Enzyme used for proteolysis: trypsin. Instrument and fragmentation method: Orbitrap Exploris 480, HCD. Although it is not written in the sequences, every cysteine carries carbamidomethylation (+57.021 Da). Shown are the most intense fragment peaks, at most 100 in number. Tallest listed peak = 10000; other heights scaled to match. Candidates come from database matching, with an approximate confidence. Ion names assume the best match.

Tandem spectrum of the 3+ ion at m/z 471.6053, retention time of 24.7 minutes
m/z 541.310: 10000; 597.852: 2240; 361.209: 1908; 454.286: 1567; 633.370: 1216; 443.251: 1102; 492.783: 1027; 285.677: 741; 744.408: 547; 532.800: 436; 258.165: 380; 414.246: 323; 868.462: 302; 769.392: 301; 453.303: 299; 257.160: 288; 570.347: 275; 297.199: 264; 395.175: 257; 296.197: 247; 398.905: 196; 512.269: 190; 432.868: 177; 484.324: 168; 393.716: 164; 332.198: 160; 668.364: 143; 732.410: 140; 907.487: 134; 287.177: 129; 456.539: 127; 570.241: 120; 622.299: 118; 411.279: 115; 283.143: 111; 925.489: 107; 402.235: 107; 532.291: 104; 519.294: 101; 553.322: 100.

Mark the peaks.
y4 = 414.246; y5 +R = 570.347; y5(2+) = 285.677; y7(2+) +TD = 393.716; y8(2+) +V = 443.251; y9(2+) +V = 492.783; y10(2+) +P = 541.310; y10(3+) = 361.209; y11(2+) +L = 597.852; y11(3+) = 398.905; y12(2+) +A = 633.370; b3 +FAL = 332.198; y5-NH3 = 553.322; y7-NH3 = 769.392; y8-NH3 = 868.462; y10-NH3(2+) = 532.800; internal PVV = 296.197; internal PVVTD = 512.269

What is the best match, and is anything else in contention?
FALPVVTDRPAAR
Estimated probability: 99%